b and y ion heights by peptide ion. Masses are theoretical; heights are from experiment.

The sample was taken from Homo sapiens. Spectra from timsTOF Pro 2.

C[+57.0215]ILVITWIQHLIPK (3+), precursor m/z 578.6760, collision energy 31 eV
	244.166   262 = y2
	274.122   587 = b2
	304.200   387 = y5^2
	357.250   286 = y3
	387.206   571 = b3
	470.334   197 = y4
	486.274   249 = b4
	517.811   283 = y8^2
	568.335   447 = y9^2
	599.359   257 = b5
	607.393   174 = y5
	624.877   1000 = y10^2
	674.411   281 = y11^2
	700.406   23 = b6
	730.953   216 = y12^2
	735.451   177 = y6
	787.495   296 = y13^2
	848.535   210 = y7
	1034.615   125 = y8
	1135.662   270 = y9
	1248.746   171 = y10
	1377.771   130 = b11

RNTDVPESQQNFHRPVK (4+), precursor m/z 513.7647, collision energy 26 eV
	372.199   361 = b3
	487.226   1000 = b4
	586.294   238 = b5
	620.831   574 = y10^2
	636.394   488 = y5
	683.347   373 = b6
	685.352   553 = y11^2
	733.879   316 = y12^2
	812.390   316 = b7

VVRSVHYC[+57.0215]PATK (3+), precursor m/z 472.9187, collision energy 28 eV
	319.198   284 = y3
	339.706   973 = b6^2
	416.250   573 = y4
	421.238   1000 = b7^2
	442.277   440 = b4
	501.253   622 = b8^2
	541.346   449 = b5
	549.779   311 = b9^2
	576.281   289 = y5
	585.298   747 = b10^2
	609.806   547 = y10^2
	635.822   329 = b11^2
	659.340   422 = y11^2
	678.405   507 = b6
	739.344   405 = y6
	841.468   204 = b7
	1001.499   289 = b8

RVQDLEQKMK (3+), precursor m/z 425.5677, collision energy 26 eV
	256.177   972 = b2
	332.178   1000 = y5^2
	384.235   385 = b3
	406.248   909 = y3
	499.262   692 = b4
	499.275   573 = b8^2
	534.307   846 = y4
	612.346   357 = b5
	663.349   461 = y5
	741.389   301 = b6
	776.433   552 = y6
	869.448   839 = b7

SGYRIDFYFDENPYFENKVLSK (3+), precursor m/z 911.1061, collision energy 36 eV
	612.835   1000 = y10^2
	697.307   730 = b11^2
	734.378   792 = y12^2
	817.478   368 = y7
	839.405   693 = b7
	865.425   178 = y14^2
	1143.510   141 = b18^2
	1224.662   147 = y10
	1264.563   276 = b10
	1507.649   270 = b12

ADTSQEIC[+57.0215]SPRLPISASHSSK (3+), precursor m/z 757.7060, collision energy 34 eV
	375.151   581 = b4
	457.241   796 = y9^2
	503.210   563 = b5
	591.833   545 = y11^2
	616.305   455 = y6
	632.252   760 = b6
	640.359   1000 = y12^2
	683.875   754 = y13^2
	703.337   419 = y7
	745.336   329 = b7
	763.891   605 = y14^2
	784.891   431 = b14^2
	820.433   760 = y15^2
	884.954   341 = y16^2
	905.367   437 = b8
	913.474   132 = y9
	948.983   653 = y17^2
	992.399   479 = b9
	992.499   545 = y18^2
	1043.023   341 = y19^2

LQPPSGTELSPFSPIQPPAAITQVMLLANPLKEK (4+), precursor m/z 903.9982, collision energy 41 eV
	242.150   626 = b2
	276.155   665 = y2
	339.203   747 = b3
	436.255   563 = b4
	614.387   209 = y5
	681.357   620 = b7
	728.430   588 = y6
	799.467   253 = y7
	799.471   583 = y14^2
	810.399   285 = b8
	870.508   222 = y16^2
	912.551   120 = y8
	919.034   690 = y17^2
	923.483   310 = b9
	967.561   899 = y18^2
	1010.515   1000 = b10
	1031.590   652 = y19^2
	1088.132   646 = y20^2
	1136.658   665 = y21^2
	1156.676   329 = y10
	1254.636   551 = b12
	1341.668   348 = b13
	1345.751   766 = y25^2
	1383.803   247 = y12
	1438.721   411 = b14

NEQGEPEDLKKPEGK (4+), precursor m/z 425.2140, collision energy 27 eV
	333.177   602 = y3
	400.255   1000 = y7^2
	430.230   949 = y4
	457.769   848 = y8^2
	522.290   704 = y9^2
	558.325   771 = y5
	570.817   983 = y10^2
	686.420   407 = y6
	1043.573   390 = y9

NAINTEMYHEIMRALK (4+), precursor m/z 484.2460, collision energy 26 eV
	244.171   242 = y4^2
	487.335   592 = y4
	499.284   616 = y8^2
	580.816   602 = y9^2
	618.376   1000 = y5
	646.336   555 = y10^2
	658.801   398 = b11^2
	710.857   483 = y11^2
	731.460   299 = y6
	761.381   460 = y12^2
	818.403   697 = y13^2
	860.502   332 = y7
	997.561   166 = y8
	1291.665   246 = y10

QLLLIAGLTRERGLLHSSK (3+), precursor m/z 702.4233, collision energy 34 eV
	242.150   65 = b2
	321.177   549 = y3
	458.236   1000 = y4
	571.320   484 = y5
	604.872   673 = b11^2
	682.922   118 = b12^2
	741.425   562 = y7
	762.934   562 = y14^2
	819.476   954 = y15^2
	876.018   529 = y16^2
	932.560   542 = y17^2
	936.562   59 = b17^2

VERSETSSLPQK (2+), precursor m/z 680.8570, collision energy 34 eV
	372.224   1000 = y3
	385.219   483 = b3
	485.308   582 = y4
	789.374   529 = b7
	876.406   424 = b8
	976.495   401 = y9
	989.490   442 = b9
	1132.596   87 = y10
	1214.601   110 = b11

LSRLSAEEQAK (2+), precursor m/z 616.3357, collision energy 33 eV
	218.150   1000 = y2
	357.224   671 = b3
	470.309   714 = b4
	475.251   807 = y4
	604.294   836 = y5
	628.378   500 = b6
	757.420   550 = b7
	762.363   322 = y7
	875.447   714 = y8
	886.463   679 = b8
	1014.521   586 = b9
	1085.559   400 = b10

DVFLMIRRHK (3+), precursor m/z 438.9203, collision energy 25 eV
	362.171   216 = b3
	420.753   203 = y6^2
	440.273   188 = y3
	477.295   222 = y7^2
	550.829   1000 = y8^2
	600.363   242 = y9^2
	709.458   41 = y5

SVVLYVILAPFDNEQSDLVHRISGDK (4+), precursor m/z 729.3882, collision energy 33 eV
	286.176   750 = b3
	399.260   790 = b4
	661.392   1000 = b6
	742.379   941 = y13^2
	774.476   316 = b7
	856.914   467 = y15^2
	887.560   493 = b8
	911.506   415 = y8
	930.448   204 = y16^2
	978.974   671 = y17^2
	1014.493   204 = y18^2